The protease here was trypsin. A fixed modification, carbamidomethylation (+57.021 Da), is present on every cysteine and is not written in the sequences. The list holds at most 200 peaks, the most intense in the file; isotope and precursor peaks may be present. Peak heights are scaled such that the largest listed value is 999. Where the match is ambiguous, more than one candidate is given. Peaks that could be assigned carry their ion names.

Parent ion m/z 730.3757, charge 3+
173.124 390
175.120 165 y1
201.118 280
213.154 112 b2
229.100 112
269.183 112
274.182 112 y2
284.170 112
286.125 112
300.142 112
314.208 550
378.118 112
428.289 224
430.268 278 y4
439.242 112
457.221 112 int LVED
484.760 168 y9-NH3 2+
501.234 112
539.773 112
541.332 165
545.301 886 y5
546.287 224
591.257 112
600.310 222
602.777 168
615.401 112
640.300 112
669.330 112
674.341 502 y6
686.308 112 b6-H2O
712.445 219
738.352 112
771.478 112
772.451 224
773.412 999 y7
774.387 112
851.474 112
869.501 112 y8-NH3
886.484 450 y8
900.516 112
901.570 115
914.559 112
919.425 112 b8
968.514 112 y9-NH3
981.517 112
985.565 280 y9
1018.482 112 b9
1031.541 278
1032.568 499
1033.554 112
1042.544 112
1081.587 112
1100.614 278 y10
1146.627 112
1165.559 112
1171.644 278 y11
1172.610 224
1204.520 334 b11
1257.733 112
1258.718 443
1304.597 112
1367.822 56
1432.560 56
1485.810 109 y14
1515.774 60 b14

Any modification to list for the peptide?
No.

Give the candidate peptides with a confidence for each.
IVNDDFSQVADVLVEDGVVR
Estimated confidence: almost certain